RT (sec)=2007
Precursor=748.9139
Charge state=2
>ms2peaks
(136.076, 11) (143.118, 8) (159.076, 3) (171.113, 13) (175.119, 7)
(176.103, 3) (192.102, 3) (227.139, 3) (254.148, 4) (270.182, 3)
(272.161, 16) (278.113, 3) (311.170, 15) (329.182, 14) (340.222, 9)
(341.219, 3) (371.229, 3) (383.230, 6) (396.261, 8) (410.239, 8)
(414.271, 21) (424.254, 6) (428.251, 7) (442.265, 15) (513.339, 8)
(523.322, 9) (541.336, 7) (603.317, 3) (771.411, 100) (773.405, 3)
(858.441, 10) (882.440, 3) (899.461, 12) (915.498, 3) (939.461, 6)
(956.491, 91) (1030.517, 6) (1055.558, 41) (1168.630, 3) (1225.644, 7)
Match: GLTGLVGQPASAAAGAR [99%]
Formula: C63H109N21O21
Theoretical neutral mass: 1495.8107 Da
Precursor mass error: +1.7 ppm
Backbone bonds with an ion: 9 of 16
Protein match: Xylan alpha-1,2-glucuronidase (CCNA_02902, A0A0H3CDD7)
Peaks accounted for: 143.118 is a_2; 159.076 is int. TG; 171.113 is b_2; 175.119 is y_1; 254.148 is b_3-H2O; 270.182 is int. GLV; 272.161 is b_3; 311.170 is b_4-H2O; 329.182 is b_4; 371.229 is int. TGLV; 414.271 is a_5; 424.254 is b_5-H2O; 442.265 is b_5; 513.339 is a_6; 523.322 is b_6-H2O; 541.336 is b_6; 603.317 is y_7; 771.411 is y_9; 882.440 is y_10-NH3; 899.461 is y_10; 939.461 is y_11-NH3; 956.491 is y_11; 1055.558 is y_12; 1168.630 is y_13

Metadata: The sample analysed here came from Caulobacter vibrioides. Conditions of this sample: strain: NA1000 derivative; material: cells; extract: anti-FLAG co-immunoprecipitation after formaldehyde crosslinking. Enzymatic digestion was performed using trypsin. Fragment spectra were generated by HCD and measured on Q Exactive Plus.